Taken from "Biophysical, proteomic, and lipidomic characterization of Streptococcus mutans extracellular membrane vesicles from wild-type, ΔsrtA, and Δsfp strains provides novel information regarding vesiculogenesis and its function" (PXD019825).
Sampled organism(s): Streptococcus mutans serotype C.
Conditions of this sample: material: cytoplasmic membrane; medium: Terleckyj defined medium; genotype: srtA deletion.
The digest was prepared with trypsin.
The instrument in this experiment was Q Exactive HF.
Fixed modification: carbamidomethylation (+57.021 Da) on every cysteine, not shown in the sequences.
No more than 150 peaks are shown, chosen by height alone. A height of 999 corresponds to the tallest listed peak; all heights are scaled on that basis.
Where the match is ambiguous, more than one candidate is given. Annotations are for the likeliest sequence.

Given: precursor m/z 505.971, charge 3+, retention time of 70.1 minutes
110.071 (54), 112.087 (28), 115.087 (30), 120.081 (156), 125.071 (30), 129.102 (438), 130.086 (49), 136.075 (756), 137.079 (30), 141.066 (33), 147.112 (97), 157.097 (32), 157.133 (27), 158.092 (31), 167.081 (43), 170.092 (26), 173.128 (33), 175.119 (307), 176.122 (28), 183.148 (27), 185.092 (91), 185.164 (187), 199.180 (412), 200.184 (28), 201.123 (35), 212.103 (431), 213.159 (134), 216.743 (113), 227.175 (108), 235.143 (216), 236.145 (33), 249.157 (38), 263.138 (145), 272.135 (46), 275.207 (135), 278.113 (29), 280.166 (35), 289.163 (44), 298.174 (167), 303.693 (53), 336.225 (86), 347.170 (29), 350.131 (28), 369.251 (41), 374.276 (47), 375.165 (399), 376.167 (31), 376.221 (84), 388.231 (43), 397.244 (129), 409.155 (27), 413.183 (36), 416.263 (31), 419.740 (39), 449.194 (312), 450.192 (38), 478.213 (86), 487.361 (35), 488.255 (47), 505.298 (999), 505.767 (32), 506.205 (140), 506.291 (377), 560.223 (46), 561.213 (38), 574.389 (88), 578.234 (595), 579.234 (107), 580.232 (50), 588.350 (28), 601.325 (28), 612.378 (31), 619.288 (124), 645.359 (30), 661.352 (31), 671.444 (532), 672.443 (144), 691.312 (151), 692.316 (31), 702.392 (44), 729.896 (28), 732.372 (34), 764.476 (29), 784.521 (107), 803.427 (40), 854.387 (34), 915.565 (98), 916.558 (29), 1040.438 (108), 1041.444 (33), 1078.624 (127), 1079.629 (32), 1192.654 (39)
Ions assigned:
147.11  y1
275.21  y2
374.28  y3
487.36  y4
574.39  y5
671.44  y6
336.23  y6++
784.52  y7
915.57  y8
1078.62  y9
1192.65  y10
645.36  y11++
227.18  b2
601.33  b5
732.37  b6
129.10  y1-H2O
130.09  y1-NH3
199.18  a2
280.17  int IPS-H2O
298.17  int IPS
375.17  int PNY
397.24  int PSIV
409.16  int NYM
506.21  int PNYM
619.29  int PNYMI
136.08  immonium Y
137.08  immonium Y M+1
200.18  a2 M+1
376.17  int PNY M+1
672.44  y6 M+1
1079.63  y9 M+1
Putative peptide: ILPNYMIPSIVKK (confident, 99%)
PTMs: none; Monoisotopic mass: 1514.8895 Da; Matched intensity: 42%; Cleavages seen: 11 of 12; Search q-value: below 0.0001; Species: Streptococcus mutans; Neutral mass: 1514.891 Da
Likely co-fragmented peptide: IVYVADYIECNR, charge 3, m/z 505.58; its peaks: y1 175.12, b2 213.16, y2 289.16, b3 376.22, y3 449.19, y4 578.23, b6 661.35, y5 691.31, y8 1040.44